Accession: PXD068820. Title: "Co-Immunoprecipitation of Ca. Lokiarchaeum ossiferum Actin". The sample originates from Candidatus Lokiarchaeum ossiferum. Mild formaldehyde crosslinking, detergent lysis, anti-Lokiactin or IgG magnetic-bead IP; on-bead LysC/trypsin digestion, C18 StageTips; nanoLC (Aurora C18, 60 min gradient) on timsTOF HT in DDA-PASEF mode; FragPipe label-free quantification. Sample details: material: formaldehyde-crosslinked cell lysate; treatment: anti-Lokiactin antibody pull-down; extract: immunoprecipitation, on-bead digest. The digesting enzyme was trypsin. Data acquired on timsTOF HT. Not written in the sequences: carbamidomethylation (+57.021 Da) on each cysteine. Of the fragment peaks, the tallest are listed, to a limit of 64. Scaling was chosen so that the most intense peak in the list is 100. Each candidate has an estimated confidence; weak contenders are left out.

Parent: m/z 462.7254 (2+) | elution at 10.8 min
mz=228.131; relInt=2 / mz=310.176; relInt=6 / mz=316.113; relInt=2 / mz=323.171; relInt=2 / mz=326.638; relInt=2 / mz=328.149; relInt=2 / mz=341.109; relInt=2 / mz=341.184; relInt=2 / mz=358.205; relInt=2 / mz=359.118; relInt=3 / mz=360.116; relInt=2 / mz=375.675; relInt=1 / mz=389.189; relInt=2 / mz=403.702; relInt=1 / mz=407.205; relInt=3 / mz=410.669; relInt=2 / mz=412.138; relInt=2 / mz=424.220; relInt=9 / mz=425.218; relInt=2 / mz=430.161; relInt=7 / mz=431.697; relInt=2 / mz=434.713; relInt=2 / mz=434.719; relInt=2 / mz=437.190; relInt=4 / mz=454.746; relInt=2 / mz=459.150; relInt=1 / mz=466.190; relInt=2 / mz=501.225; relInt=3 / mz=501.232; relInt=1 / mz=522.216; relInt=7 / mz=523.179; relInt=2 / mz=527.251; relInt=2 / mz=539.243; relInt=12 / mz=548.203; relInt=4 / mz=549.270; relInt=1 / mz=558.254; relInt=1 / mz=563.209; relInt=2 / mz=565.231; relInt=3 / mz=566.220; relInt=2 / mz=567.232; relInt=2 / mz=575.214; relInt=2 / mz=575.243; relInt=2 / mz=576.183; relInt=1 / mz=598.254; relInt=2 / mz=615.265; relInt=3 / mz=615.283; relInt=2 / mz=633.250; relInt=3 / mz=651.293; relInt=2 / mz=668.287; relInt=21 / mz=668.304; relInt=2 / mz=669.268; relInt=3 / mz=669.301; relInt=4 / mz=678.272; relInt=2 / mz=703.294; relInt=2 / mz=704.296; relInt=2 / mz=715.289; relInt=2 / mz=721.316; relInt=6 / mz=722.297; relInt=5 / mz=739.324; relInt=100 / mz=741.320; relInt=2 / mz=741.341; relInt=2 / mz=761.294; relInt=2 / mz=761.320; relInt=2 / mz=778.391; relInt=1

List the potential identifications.
GKAEDNYK 0.99

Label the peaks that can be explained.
[(310.176, "y2+"), (424.220, "y3+"), (539.243, "y4+"), (668.287, "y5+"), (739.324, "y6+"), (501.232, "b5+"), (615.265, "b6+"), (522.216, "y4-NH3+"), (721.316, "y6-H2O+"), (722.297, "y6-NH3+"), (598.254, "b6-NH3+"), (761.320, "b7-NH3+"), (316.113, "internal AED"), (341.109, "internal EDN-H2O"), (359.118, "internal EDN")]

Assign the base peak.
The peak at m/z 739.324 belongs to y6+, i.e. the last 6 residues (AEDNYK), charge 1+.

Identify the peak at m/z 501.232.
The ion b5+ accounts for m/z 501.232: the first 5 residues (GKAED), charge 1+.